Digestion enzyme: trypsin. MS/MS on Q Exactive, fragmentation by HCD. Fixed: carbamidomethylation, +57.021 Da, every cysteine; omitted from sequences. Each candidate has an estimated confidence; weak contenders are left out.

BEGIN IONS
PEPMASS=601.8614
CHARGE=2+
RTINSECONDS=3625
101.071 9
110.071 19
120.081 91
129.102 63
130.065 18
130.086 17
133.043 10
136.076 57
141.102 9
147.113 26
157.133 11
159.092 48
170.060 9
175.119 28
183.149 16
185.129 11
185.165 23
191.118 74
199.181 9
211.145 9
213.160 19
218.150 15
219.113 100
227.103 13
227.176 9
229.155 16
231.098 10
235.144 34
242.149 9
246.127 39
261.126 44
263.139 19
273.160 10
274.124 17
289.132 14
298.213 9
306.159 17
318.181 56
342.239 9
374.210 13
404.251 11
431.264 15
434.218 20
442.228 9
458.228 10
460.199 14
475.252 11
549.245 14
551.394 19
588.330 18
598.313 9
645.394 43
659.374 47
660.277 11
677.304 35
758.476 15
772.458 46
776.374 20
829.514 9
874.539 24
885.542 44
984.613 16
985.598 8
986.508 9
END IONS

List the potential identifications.
AFVLIALQEAK
Est. probability: 99%

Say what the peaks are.
imm. Q 101.07; imm. F 120.08; y1-18 129.10; y1-17 130.09; y1 147.11; a2 191.12; y2 218.15; b2 219.11; int. LIA 298.21; b3 318.18; b4 431.26; int. ALQE 442.23; y4-17 458.23; y4 475.25; y5 588.33; y6 659.37; y7 772.46; y8 885.54; y9 984.61